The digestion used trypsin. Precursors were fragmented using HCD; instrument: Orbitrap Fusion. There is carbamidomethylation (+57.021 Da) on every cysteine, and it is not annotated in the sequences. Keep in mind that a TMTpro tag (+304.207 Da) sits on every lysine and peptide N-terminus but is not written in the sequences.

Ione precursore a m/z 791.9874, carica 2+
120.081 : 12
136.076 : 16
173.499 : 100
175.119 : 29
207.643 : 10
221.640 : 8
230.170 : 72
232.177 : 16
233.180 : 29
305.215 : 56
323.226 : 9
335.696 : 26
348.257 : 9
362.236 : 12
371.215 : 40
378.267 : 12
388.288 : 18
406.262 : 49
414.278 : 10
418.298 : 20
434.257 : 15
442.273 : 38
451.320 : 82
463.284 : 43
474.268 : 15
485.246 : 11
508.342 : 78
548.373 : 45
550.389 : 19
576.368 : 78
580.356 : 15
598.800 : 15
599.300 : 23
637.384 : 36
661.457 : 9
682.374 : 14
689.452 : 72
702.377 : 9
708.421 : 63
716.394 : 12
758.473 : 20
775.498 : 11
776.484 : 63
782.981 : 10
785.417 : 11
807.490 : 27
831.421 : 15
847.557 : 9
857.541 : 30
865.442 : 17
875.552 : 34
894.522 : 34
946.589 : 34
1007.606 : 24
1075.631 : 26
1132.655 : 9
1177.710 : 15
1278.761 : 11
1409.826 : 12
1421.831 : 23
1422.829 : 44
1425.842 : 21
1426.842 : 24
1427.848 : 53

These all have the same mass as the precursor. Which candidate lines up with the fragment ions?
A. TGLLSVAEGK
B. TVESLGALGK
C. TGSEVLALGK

Pick A, TGLLSVAEGK.

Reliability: almost certain
Peak labels: 305.22 (cleaved tag), 378.27 (a1), 406.26 (b1), 451.32 (y1), 463.28 (b2), 508.34 (y2), 548.37 (a3), 576.37 (b3), 580.36 (y9-H2O++), 637.38 (y3), 661.46 (a4), 689.45 (b4), 708.42 (y4), 758.47 (b5-H2O), 776.48 (b5), 782.98 (precursor-H2O++), 807.49 (y5), 847.56 (a6), 857.54 (b6-H2O), 875.55 (b6), 894.52 (y6), 946.59 (b7), 1007.61 (y7), 1075.63 (b8), 1132.66 (b9), 1177.71 (y9)